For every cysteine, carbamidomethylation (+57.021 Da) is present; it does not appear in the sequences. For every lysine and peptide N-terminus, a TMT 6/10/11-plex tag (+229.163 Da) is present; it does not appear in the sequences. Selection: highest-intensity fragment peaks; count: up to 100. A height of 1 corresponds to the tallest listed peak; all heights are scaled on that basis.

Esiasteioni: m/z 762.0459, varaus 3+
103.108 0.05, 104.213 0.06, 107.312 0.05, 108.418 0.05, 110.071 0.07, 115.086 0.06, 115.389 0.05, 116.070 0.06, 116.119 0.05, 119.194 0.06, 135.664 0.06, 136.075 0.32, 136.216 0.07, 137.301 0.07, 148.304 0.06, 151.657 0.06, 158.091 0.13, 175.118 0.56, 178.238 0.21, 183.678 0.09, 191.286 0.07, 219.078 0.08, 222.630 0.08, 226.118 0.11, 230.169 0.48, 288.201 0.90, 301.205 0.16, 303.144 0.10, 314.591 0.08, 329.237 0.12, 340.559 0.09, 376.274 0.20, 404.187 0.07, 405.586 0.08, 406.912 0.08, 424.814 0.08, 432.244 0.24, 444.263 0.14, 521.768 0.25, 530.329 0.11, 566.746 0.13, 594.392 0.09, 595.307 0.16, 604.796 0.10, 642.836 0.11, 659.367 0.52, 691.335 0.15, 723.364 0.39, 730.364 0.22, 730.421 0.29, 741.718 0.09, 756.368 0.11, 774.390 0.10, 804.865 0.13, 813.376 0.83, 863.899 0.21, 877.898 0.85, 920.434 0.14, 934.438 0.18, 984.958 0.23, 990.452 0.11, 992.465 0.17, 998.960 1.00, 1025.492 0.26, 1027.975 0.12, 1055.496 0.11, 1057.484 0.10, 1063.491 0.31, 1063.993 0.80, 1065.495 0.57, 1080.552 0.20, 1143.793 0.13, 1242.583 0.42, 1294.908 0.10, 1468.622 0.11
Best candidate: AMYQYRPQNEDELELR (almost certain, 99%)
Chemical formula: C96[13C]4H155N26[15N]O32S; Backbone bonds with an ion: 11 of 15; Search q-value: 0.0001; From protein: Sorbin and SH3 domain containing 3 (SORBS3, A0ABI8A3M1); Precursor neutral mass: 2283.116 Da; Order taken from the database: Y5-R6, P7-E10
Assigned peaks: [(136.075, "Imm-Y"), (158.091, "y1-NH3"), (175.118, "y1"), (226.118, "int PQ"), (230.169, "whole tag"), (288.201, "y2"), (301.205, "b1"), (432.244, "b2"), (521.768, "b6^2"), (530.329, "y4"), (595.307, "b3"), (659.367, "y5"), (723.364, "b4"), (756.368, "precursor-NH3^3"), (774.390, "y6"), (804.865, "b11-NH3^2"), (813.376, "b11^2"), (877.898, "b12^2"), (934.438, "b13^2"), (990.452, "b14-NH3^2"), (992.465, "y15^2"), (998.960, "b14^2"), (1025.492, "b6-NH3"), (1055.496, "b15^2"), (1242.583, "y10")]

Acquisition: Organism(s): Felis catus. The protein sample was treated with trypsin for digestion. Instrument: Orbitrap Fusion Lumos.